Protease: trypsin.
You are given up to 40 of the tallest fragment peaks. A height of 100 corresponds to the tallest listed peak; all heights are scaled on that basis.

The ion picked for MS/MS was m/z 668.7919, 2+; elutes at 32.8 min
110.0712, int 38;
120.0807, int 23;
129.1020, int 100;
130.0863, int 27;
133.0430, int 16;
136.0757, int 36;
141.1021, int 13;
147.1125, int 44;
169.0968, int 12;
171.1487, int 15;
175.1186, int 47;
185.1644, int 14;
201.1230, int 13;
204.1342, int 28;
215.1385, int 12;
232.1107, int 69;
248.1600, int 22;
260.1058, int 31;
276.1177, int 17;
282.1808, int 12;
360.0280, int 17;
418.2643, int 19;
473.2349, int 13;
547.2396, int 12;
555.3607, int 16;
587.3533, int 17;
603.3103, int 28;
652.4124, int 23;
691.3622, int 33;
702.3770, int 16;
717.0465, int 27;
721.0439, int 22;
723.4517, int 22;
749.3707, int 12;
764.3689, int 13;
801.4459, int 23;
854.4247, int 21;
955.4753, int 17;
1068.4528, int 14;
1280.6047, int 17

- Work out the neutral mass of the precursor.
  The expression (m/z − 1.00728) × 2 evaluates to 1335.569 Da.

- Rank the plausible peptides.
  1. M[Oxidation]SM[Oxidation]TYGTDGITK (0.99)

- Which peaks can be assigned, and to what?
  129.10 -> y1-H2O, 130.09 -> y1-NH3, 136.08 -> imm(Y), 147.11 -> y1, 248.16 -> y2, 418.26 -> y4, 691.36 -> y7, 854.42 -> y8, 955.48 -> y9

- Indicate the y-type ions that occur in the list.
  y1, y2, y4, y7, y8 and y9.

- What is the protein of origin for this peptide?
  Putative sorting and assembly machinery (Sam50) protein (A0A3Q0KSI1), residues 100 to 111.